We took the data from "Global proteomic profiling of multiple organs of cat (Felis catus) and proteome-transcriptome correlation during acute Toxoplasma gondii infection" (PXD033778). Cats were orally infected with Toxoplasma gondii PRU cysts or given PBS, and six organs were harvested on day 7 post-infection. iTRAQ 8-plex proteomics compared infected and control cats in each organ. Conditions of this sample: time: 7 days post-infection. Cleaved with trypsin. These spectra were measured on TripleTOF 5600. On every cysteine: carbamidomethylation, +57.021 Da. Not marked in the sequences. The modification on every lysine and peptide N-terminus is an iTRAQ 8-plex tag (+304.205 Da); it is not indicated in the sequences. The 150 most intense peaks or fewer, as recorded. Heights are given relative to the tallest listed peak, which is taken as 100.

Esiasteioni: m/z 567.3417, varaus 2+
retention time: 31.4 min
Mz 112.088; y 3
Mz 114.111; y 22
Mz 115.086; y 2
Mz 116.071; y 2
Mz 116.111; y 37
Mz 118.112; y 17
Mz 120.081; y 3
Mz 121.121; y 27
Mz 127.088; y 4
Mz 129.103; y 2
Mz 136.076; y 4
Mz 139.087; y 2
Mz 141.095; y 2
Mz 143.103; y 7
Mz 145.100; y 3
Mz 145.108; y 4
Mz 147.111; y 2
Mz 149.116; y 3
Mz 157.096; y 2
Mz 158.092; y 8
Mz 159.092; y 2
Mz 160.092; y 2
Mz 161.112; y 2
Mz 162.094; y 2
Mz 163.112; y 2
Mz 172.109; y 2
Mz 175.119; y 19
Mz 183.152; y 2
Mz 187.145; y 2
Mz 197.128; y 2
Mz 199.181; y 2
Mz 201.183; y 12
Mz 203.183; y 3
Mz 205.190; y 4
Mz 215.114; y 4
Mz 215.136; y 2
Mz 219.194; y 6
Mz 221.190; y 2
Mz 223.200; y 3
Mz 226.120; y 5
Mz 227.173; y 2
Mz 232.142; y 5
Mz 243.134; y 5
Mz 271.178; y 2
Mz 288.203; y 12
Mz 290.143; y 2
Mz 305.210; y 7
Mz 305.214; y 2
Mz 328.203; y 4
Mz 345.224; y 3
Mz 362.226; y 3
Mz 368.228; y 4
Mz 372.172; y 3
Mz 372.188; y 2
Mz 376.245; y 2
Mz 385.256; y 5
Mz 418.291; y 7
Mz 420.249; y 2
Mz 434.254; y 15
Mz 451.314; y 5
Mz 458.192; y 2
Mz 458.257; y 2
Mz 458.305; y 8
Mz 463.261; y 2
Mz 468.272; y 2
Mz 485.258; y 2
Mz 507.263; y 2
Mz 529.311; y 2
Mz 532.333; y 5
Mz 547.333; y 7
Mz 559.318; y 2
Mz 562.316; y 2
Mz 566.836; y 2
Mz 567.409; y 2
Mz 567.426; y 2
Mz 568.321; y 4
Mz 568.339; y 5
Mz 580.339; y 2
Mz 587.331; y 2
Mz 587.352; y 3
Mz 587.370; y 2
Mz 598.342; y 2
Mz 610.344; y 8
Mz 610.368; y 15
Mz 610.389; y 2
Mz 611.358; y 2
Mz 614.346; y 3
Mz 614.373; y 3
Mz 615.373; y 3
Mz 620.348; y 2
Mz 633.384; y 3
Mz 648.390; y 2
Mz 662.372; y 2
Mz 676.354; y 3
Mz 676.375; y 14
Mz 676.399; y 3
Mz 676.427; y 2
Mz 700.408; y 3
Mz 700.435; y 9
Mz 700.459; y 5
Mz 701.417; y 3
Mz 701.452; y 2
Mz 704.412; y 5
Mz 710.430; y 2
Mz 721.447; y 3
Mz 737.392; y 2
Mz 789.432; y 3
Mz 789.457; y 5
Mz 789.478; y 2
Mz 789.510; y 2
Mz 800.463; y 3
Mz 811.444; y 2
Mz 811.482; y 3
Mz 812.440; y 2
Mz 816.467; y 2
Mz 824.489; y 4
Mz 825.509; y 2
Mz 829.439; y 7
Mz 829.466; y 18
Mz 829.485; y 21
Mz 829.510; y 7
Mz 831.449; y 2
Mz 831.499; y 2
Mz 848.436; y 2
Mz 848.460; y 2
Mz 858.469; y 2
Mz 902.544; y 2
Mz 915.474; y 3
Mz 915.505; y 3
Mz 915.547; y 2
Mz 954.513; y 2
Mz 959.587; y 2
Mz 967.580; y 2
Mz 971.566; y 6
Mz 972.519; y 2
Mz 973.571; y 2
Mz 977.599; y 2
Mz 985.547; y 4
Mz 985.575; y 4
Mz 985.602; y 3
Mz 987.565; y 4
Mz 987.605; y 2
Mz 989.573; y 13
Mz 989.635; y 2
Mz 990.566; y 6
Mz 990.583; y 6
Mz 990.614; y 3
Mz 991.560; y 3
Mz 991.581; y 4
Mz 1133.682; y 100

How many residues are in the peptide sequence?
The peptide has 7 residues.

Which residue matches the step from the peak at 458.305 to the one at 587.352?
Difference 129.047, in line with glutamate (E) (residue mass 129.043).

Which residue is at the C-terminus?
It is arginine (R).

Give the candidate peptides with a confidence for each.
ELELLGR - 99%

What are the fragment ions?
y1 = 175.12 | y2 = 232.14 | y3 = 345.22 | y4 = 458.31 | y5 = 587.35 | y6 = 700.44 | b1 = 434.25 | b2 = 547.33 | b3 = 676.38 | b4 = 789.46 | b5 = 902.54 | b6 = 959.59 | y1-NH3 = 158.09 | y2-NH3 = 215.11 | y3-NH3 = 328.20 | a3 = 648.39 | prec = 1133.68 | immonium R-NH3 = 112.09 | intact tag = 305.21 | tag reporter = 114.11 | tag reporter = 116.11 | tag reporter = 118.11 | tag reporter = 121.12

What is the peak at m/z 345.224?
The ion y3 accounts for m/z 345.224: the last 3 residues (LGR), charge 1+.

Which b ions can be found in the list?
b1, b2, b3, b4, b5 and b6.

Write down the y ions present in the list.
y1, y2, y3, y4, y5 and y6.

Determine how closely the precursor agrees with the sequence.
Error -6.2 ppm vs. calculated m/z 567.3452.